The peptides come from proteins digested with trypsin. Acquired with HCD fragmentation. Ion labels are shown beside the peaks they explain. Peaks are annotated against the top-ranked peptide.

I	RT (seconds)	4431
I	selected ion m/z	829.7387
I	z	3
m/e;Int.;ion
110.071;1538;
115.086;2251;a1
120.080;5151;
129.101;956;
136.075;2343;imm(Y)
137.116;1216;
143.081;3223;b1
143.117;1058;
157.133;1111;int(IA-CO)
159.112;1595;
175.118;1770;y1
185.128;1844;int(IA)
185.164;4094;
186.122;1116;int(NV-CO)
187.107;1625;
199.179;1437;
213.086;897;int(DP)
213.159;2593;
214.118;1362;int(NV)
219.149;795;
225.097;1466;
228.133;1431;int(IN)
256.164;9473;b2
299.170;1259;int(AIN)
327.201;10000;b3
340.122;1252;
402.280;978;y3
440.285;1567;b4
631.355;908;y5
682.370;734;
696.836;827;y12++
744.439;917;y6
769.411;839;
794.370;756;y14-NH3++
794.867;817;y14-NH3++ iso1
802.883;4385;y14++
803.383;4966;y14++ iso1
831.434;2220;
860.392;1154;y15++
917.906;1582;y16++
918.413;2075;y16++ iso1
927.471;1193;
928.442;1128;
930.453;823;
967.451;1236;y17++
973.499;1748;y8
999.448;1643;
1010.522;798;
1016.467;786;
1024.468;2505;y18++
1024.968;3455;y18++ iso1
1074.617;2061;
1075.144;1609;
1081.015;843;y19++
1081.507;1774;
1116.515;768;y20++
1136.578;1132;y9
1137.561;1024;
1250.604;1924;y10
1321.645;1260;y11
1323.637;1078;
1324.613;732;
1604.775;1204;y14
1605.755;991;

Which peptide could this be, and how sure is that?
[Carbamyl]-VIAINVDDPDAANYNDINDVKR [very strong]

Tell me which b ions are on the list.
b1, b2, b3 and b4.